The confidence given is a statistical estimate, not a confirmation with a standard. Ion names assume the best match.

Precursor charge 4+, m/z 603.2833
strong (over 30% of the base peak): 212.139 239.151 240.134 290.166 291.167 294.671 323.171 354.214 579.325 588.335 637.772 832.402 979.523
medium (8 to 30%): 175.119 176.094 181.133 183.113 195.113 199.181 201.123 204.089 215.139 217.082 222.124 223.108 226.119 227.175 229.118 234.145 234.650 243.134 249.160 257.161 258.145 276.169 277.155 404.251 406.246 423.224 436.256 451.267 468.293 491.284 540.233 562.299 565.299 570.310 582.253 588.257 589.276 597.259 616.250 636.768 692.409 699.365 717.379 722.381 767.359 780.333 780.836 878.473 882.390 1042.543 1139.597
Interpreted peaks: 234.15 is y2 | 291.17 is y3 | 404.25 is y4 | 491.28 is y5 | 588.34 is y6 | 294.67 is y6++ | 717.38 is y7 | 832.40 is y8 | 1042.54 is y10 | 1139.60 is y11 | 257.16 is b2 | 354.21 is b3 | 451.27 is b4 | 579.33 is b5 | 290.17 is b5++ | 692.41 is b6 | 699.37 is y7-H2O | 239.15 is b2-H2O | 240.13 is b2-NH3 | 562.30 is b5-NH3 | 183.11 is SI-H2O internal | 195.11 is PP internal | 201.12 is SI internal | 226.12 is QP internal | 229.12 is LD internal | 258.15 is SIG internal | 323.17 is QPP internal | 423.22 is PPLD internal | 436.26 is PPQI internal
Peptide matches: {"KQPPQIESFYPPLDEPSIGSK with an iron(III) ion in place of three protons (+52.911 Da) (unlocalised)": 0.90}
Precursor neutral mass: 2409.104 Da

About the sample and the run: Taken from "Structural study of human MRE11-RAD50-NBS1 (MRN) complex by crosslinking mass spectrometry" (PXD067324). The specimen is from Homo sapiens. The sample: material: purified recombinant MRN complex with ATM and DNA; strain: Expi293F (expression host); treatment: BS3 crosslinking with 80 bp dsDNA, ATP and ATM; extract: in-gel trypsin digest. The protease here was trypsin. Spectra were acquired on Orbitrap Exploris 480. The software merged each recognised isotope cluster into one peak at charge 1.